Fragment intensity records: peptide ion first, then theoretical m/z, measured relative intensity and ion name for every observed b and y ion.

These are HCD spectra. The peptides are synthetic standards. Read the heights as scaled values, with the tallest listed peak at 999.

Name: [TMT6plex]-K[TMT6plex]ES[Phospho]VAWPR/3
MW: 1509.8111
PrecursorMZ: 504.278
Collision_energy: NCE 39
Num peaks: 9
175.119 579 y1
272.172 300 y2
294.218 130 b1^2+
358.739 300 b2^2+
442.238 30 b3^2+
458.251 150 y3
527.291 140 b5^2+
529.288 160 y4
628.357 999 y5

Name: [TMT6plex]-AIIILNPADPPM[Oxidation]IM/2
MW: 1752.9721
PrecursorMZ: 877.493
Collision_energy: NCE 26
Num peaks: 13
263.142 10 y2
410.178 10 y3
414.291 30 b2
507.231 80 y4
527.375 50 b3
604.283 999 y5
640.460 90 b4
719.310 110 y6
753.544 160 b5
867.586 280 b6
887.400 90 y8
1035.676 120 b8
1150.703 659 b9

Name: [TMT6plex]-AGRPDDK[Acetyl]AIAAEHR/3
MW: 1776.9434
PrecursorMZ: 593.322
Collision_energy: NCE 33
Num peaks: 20
175.119 709 y1
257.669 170 b3^2+
312.178 589 y2
348.693 80 y6^2+
363.708 799 b5^2+
421.222 999 b6^2+
506.275 80 b7^2+
512.258 90 y4
541.793 160 b8^2+
583.295 250 y5
598.335 240 b9^2+
633.854 270 b10^2+
669.372 390 b11^2+
696.379 170 y6
733.894 919 b12^2+
767.416 170 y7
802.423 340 b13^2+
841.437 160 b6
937.521 310 y8
1052.548 230 y9

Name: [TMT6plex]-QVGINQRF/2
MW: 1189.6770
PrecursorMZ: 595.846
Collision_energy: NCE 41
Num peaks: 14
166.086 120 y1
322.187 50 y2
358.229 669 b1
450.246 70 y3
457.297 290 b2
513.306 70 b7^2+
514.319 999 b3
564.289 70 y4
627.403 410 b4
677.373 30 y5
734.394 290 y6
741.446 340 b5
833.463 380 y7
869.504 170 b6

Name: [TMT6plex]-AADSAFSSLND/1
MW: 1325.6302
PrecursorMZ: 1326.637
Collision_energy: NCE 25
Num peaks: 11
301.207 160 b1
372.244 150 b2
487.271 999 b3
574.303 190 b4
645.341 579 b5
792.409 889 b6
879.441 480 b7
966.473 579 b8
1026.438 80 y10
1079.557 659 b9
1193.600 609 b10

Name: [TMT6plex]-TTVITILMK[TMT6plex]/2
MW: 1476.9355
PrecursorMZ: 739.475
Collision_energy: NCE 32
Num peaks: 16
331.218 500 b1
376.276 739 y1
432.266 490 b2
507.316 699 y2
531.334 989 b3
620.400 869 y3
644.418 889 b4
733.484 440 y4
745.466 669 b5
834.532 999 y5
858.550 559 b6
947.616 929 y6
971.634 719 b7
1046.684 320 y7
1102.674 260 b8
1147.732 470 y8

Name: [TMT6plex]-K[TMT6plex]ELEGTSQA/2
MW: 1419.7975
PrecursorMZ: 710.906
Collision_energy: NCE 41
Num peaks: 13
218.114 140 y2
479.802 999 b4^2+
508.313 949 b5^2+
558.837 500 b6^2+
587.428 430 b1
602.353 460 b7^2+
666.382 160 b8^2+
716.471 519 b2
829.555 260 b3
958.597 549 b4
1015.619 400 b5
1116.667 180 b6
1203.698 110 b7

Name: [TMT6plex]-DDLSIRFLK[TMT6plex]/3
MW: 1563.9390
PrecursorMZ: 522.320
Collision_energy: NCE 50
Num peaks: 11
345.197 230 b1
376.276 330 y1
460.224 999 b2
465.266 50 b6^2+
489.360 180 y2
553.368 30 y7^2+
573.308 300 b3
610.882 10 y8^2+
636.428 140 y3
660.340 360 b4
773.424 60 b5

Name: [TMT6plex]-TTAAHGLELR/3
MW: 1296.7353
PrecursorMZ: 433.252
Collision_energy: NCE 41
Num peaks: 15
175.119 639 y1
288.203 490 y2
331.218 220 b1
356.203 140 b5^2+
362.709 60 y6^2+
384.714 120 b6^2+
417.246 80 y3
432.266 609 b2
503.303 999 b3
530.330 120 y4
574.340 719 b4
587.351 699 y5
724.410 120 y6
795.447 50 y7
967.532 20 y9

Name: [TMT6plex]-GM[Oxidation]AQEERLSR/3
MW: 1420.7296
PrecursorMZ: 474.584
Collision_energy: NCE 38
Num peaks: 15
175.119 240 y1
262.151 140 y2
266.172 200 y4^2+
287.192 60 b1
330.693 999 y5^2+
375.235 200 y3
395.214 20 y6^2+
434.227 160 b2
459.244 70 y7^2+
494.762 370 y8^2+
505.264 70 b3
524.258 40 b7^2+
624.316 40 b9^2+
633.323 70 b4
762.365 40 b5